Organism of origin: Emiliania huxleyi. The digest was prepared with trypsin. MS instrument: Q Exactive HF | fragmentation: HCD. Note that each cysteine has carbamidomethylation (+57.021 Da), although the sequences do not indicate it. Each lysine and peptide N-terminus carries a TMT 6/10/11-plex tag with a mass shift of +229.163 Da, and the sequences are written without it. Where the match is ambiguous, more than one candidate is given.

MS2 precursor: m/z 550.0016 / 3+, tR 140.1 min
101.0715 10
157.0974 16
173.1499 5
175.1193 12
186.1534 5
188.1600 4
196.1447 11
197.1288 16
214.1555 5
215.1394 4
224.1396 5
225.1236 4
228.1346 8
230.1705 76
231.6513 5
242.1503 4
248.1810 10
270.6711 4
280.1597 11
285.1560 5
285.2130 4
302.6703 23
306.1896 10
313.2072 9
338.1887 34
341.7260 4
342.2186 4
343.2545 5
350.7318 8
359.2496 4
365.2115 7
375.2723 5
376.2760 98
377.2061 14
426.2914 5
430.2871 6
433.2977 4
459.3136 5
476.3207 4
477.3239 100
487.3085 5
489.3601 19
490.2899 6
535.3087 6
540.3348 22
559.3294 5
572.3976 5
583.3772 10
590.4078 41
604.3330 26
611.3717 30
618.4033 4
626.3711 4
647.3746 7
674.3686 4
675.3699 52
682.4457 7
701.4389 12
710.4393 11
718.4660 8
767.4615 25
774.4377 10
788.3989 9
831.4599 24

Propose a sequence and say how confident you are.
M[+15.9949]LNAVGVQLTK, firm

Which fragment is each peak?
101.0715: Q immonium
157.0974: int. VG
197.1288: int. LT-H2O
214.1555: int. QL-CO
215.1394: int. LT
228.1346: int. LN
230.1705: whole tag
242.1503: int. QL
285.1560: int. NAV
350.7318: y4-H2O^2
359.2496: y1-NH3
376.2760: y1
377.2061: b1
426.2914: b2-CH4SO
459.3136: y2-H2O
477.3239: y2
490.2899: b2
540.3348: b3-CH4SO
572.3976: y3-H2O
590.4078: y3
604.3330: b3
611.3717: b4-CH4SO
647.3746: a4
675.3699: b4
701.4389: y4-NH3
710.4393: b5-CH4SO
718.4660: y4
767.4615: b6-CH4SO
774.4377: b5
831.4599: b6

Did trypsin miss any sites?
No, none.